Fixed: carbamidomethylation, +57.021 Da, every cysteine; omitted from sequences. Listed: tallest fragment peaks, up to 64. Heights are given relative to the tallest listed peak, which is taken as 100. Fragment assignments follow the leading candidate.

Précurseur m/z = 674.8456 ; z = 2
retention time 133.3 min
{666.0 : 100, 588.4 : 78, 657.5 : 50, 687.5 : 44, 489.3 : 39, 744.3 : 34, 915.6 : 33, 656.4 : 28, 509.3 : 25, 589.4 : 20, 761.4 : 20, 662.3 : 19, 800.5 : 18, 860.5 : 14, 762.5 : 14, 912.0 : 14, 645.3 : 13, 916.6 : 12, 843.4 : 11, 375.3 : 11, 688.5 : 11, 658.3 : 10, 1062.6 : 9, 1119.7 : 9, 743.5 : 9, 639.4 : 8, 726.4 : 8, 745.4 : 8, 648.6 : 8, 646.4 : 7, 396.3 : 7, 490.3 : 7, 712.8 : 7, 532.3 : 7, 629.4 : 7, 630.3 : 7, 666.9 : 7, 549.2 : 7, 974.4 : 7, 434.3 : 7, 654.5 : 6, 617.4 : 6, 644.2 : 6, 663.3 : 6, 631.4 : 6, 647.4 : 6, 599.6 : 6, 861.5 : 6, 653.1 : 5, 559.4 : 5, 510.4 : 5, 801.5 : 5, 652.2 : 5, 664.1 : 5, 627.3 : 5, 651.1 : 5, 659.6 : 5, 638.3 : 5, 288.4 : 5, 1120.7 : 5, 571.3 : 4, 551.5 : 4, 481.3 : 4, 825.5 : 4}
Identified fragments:
666.0  precursor-H2O++
588.4  y5
687.5  y6
489.3  y4
744.3  b7-NH3
915.6  y8
589.4  y5 iso1
761.4  b7
662.3  b6
800.5  y7
860.5  b8
645.3  b6-NH3
916.6  y8 iso1
843.4  b8-NH3
375.3  y3
688.5  y6 iso1
1062.6  y9
1119.7  y10
743.5  b7-H2O
745.4  b7-NH3 iso1
490.3  y4 iso1
532.3  b5-NH3
549.2  b5
974.4  b9
434.3  b4
617.4  y11++
663.3  b6 iso1
861.5  b8 iso1
801.5  y7 iso1
288.4  y2
1120.7  y10 iso1
571.3  y5-NH3
Assignment: DNGFDLVVNSLR
Estimated probability: 99%
Mods: none | Elemental formula: C58H93N17O20 | Calculated monoisotopic mass: 1347.6783 Da | Intensity explained: 66% | Backbone bonds with an ion: 10 of 11 | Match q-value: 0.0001 | Neutral mass: 1347.677 Da

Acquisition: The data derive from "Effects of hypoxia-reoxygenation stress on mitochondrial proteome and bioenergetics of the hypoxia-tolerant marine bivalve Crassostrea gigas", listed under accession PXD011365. In terms of species, the sample is from Magallana gigas. Experimental condition: material: gill mitochondria; extract: phosphoprotein-enriched mitochondrial proteins. Protein digestion was performed with trypsin. The experiment used CID for fragmentation. MS2 resolution: low (0.5 m/z tolerance).